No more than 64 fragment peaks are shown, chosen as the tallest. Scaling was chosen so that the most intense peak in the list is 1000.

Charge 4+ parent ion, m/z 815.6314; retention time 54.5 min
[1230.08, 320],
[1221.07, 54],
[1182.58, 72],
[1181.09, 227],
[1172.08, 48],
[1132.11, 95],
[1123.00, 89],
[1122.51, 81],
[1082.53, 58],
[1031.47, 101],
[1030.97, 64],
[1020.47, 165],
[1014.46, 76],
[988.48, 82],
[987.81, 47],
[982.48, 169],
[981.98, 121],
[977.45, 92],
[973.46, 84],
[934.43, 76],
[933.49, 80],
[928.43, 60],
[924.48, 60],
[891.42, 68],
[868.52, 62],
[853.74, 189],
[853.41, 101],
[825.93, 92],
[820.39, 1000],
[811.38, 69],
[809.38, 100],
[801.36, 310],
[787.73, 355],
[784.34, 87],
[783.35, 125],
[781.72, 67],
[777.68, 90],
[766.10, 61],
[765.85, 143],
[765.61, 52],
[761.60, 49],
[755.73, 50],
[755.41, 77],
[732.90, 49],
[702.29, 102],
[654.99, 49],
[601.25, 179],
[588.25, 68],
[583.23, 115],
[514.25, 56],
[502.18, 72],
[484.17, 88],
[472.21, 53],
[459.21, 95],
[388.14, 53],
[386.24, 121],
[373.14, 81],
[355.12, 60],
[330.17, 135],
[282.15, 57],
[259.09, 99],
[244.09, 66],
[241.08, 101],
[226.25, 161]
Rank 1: SIEEENVPTTVDS(+79.97)GAADTTVKS(+79.97)PEKKPAAK (prob. 55%); SIEEENVPTTVDS(+79.97)GAADT(+79.97)TVKSPEKKPAAK (prob. 15%); SIEEENVPTTVDS(+79.97)GAADTT(+79.97)VKSPEKKPAAK (prob. 15%)
The peaks do not settle the modification site.
Precursor neutral mass: 3258.496 Da
What each peak is (top candidate): y4 = 386.24, y8 = 868.52, y13++ = 732.90, y15++ = 825.93, y18++ = 973.46, y19++ = 1030.97, y23++ = 1230.08, y23+++ = 820.39, y24+++ = 853.41, y25+++ = 891.42, y26+++ = 934.43, y27+++ = 977.45, y28+++ = 1020.47, y28++++ = 765.61, b3 = 330.17, b4 = 459.21, b5 = 588.25, b6 = 702.29, b7 = 801.36, y18-H3PO4++ = 924.48, y19-H3PO4++ = 981.98, y21-NH3++ = 1122.51, y23-H3PO4++ = 1181.09, y23-H2O++ = 1221.07, b7-H2O = 783.35, b7-NH3 = 784.34, internal-EE-H2O = 241.08, internal-EN = 244.09, internal-EE = 259.09, internal-EEN-H2O = 355.12, internal-EEN = 373.14, internal-EEE = 388.14, internal-EENV = 472.21, internal-EEEN = 502.18, internal-PTTVD = 514.25, y28++++ isotope = 765.85, y28++++ 2nd isotope = 766.10, y24+++ isotope = 853.74, y19-H3PO4++ isotope = 982.48, y19++ isotope = 1031.47

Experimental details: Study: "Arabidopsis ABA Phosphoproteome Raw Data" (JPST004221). Species of origin: Arabidopsis thaliana. Sample details: strain: Col-0; genotype: wild type; material: root; treatment: abscisic acid (ABA); dose: 50 µM; time: 0 min; extract: phosphopeptide enrichment (HAMMOC). Digestion: trypsin. Setup: Q Exactive, HCD.